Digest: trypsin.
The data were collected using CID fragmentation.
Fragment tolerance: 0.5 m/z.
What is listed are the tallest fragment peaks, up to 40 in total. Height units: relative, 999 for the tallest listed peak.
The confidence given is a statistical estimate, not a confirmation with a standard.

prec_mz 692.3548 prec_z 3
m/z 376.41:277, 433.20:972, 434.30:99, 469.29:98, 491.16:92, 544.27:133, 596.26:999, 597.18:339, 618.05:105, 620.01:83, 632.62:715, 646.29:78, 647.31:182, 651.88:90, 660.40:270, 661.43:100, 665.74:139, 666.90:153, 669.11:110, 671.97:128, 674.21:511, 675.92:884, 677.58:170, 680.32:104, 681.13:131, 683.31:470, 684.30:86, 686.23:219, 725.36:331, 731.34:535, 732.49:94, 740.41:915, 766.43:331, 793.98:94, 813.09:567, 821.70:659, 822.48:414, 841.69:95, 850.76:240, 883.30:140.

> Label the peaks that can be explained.
596.26: y3, 433.20: y2, 740.41: b11++, 675.92: b10++, 632.62: b9++, 821.70: b12++, 597.18: y3 isotope, 725.36: y4, 766.43: y12++, 660.40: y10++, 686.23: precursor-H2O+++, 666.90: b10-H2O++, 883.30: y6, 544.27: b2, 434.30: y2 isotope

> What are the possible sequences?
WK(+229.16)PDYDSAASEYGK(+229.16)
Match probability: 0.99

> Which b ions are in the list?
b2, b9, b10, b11 and b12.

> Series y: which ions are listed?
y2, y3, y4, y6, y10 and y12.

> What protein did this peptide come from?
Gamma-soluble NSF attachment protein (NAPG, Q99747, Homo sapiens), residues 27 to 40; the same sequence is also encoded elsewhere (other genes: 1).